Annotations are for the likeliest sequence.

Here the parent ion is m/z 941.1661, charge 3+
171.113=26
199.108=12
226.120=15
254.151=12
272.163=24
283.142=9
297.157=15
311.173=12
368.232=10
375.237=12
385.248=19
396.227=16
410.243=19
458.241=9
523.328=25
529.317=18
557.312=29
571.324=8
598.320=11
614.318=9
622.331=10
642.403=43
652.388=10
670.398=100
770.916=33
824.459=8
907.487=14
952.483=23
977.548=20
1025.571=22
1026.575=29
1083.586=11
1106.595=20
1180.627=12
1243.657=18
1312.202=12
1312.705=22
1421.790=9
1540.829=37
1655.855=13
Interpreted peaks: 375.237 (y3) | 977.548 (y8) | 1106.595 (y9) | 1243.657 (y10) | 622.331 (y10²⁺) | 1540.829 (y13) | 770.916 (y13²⁺) | 1655.855 (y14) | 1312.202 (y23²⁺) | 907.487 (y24³⁺) | 199.108 (b2) | 571.324 (y5-H2O) | 171.113 (a2) | 614.318 (internal PLSSTQ) | 1312.705 (y23²⁺ isotope)
Peptide candidates:
1) TPPLSSTQLQIDPSLHEFQLVDLSR: 90%
PTMs: none
Elemental formula: C125H201N33O41
Calculated mass: 2820.4658 Da
Error: +3.8 ppm
From protein: Basement membrane-specific heparan sulfate proteoglycan core protein (HSPG2, P98160)
Neutral mass: 2820.476 Da
Cleavage: one end was not made by the enzyme

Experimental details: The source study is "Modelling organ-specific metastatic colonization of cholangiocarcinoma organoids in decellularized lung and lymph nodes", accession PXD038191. Source organism: Homo sapiens. Experimental condition: material: decellularized lung tissue. Enzyme used for proteolysis: trypsin. Measured on Orbitrap Fusion Lumos (HCD).